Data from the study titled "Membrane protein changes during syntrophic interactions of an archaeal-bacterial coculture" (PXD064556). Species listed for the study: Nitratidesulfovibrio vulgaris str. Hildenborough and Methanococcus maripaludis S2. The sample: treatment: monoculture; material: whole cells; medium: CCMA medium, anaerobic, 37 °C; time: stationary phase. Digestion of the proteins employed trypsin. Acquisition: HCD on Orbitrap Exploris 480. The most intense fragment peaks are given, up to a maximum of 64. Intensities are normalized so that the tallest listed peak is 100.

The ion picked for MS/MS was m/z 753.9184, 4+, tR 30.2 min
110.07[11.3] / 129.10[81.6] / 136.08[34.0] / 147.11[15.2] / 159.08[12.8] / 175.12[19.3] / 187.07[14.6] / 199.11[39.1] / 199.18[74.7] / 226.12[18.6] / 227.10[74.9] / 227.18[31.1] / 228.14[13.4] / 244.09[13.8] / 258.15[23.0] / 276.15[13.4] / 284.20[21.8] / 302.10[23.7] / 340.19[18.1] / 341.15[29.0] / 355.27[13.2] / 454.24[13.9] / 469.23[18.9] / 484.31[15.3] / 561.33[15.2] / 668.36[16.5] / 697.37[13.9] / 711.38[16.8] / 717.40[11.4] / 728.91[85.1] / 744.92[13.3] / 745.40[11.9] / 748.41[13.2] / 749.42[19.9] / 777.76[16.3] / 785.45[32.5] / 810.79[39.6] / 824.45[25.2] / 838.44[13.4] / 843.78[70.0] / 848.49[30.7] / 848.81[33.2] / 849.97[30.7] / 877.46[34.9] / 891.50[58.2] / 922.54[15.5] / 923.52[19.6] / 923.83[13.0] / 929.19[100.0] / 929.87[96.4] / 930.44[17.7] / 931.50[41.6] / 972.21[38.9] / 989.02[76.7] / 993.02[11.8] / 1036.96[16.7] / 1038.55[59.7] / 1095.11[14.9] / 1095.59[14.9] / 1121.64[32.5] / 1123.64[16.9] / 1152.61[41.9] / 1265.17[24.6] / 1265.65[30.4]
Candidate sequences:
- LIGVTPQDIVDYELPTHPLKDHDIKR: probable
Calculated monoisotopic mass: 3011.6080 Da
Backbone bonds with an ion: 14 of 25
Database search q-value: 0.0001
From protein: Type 2 DNA topoisomerase 6 subunit A (top6A, Q6LXB5)
Observed mass: 3011.644 Da
Fragment assignments: 110.07 is Imm-H, 136.08 is Imm-Y, 175.12 is y1, 199.11 is internal TP, 199.18 is a2, 226.12 is internal PQ, 227.18 is b2, 244.09 is internal QD, 258.15 is internal GVT, 284.20 is b3, 340.19 is internal ELP, 341.15 is internal PQD, 484.31 is b5, 561.33 is y9^2+, 697.37 is y24^4+, 728.91 is y12^2+, 749.42 is p-H2O^4+, 785.45 is y13^2+, 824.45 is b8, 843.78 is y21^3+, 849.97 is y14^2+, 877.46 is y22^3+, 931.50 is y15^2+, 989.02 is y16^2+, 1038.55 is y17^2+, 1095.11 is y18^2+, 1121.64 is y9, 1152.61 is y19^2+, 1265.17 is y21^2+